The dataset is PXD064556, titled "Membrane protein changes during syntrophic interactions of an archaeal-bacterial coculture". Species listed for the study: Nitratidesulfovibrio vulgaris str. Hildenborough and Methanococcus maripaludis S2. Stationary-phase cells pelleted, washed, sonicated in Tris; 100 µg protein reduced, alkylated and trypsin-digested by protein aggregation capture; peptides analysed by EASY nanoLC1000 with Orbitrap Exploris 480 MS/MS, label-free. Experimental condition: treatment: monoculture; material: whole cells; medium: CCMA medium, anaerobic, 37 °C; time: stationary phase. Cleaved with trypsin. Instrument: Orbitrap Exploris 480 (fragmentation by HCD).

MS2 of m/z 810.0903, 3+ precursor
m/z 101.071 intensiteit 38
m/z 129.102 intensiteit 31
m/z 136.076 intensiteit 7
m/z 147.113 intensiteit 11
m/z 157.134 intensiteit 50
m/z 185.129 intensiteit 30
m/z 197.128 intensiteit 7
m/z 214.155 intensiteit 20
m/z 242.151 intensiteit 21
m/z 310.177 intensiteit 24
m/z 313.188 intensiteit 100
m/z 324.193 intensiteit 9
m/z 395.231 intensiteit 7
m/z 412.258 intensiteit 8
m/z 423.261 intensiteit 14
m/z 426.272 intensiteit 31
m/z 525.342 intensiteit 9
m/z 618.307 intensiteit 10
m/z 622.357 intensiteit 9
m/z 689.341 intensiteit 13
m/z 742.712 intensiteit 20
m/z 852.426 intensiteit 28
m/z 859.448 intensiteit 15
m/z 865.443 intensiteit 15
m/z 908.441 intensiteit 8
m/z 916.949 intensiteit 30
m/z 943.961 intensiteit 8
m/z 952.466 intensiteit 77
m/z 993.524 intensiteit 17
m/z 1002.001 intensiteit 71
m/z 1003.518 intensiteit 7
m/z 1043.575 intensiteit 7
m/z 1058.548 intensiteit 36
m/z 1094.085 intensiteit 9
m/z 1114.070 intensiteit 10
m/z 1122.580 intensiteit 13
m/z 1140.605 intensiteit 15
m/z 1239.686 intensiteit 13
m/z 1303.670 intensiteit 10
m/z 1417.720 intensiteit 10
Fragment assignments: Q immonium 101.071; y1-H2O 129.102; Y immonium 136.076; y1 147.113; a2 157.134; b2 185.129; int. IQ-CO 214.155; int. IQ 242.151; y2 310.177; b3 313.188; int. QIVA 412.258; y3 423.261; b4 426.272; b5 525.342; y5 622.357; y14^2 852.426; y7 865.443; y15-NH3^2 908.441; y15^2 916.949; y16-NH3^2 943.961; y16^2 952.466; y17^2 1002.001; y18^2 1058.548; y19^2 1122.580; y9 1140.605; y10 1303.670; y11 1417.720
Leading candidate: AIQIVAESAQNYFKNEAQLYK
Match confidence: confident, 99%
Calculated mass: 2427.2434 Da | From protein: Band 7 protein:Stomatin (MMP1036, Q6LYF5) | Taxon: Methanococcus maripaludis | Precursor neutral mass: 2427.249 Da | Order not fixed by the main ion series: A1-I2, S8-Q10, F13-K14, N15-E16, A17-Q18
Apparently also in the isolation window: KIADLSLDFGKPVALGIAGPGMTR (3+), giving y6 618.307; y7 689.341; y9 859.448; y11 1043.575; y13 1239.686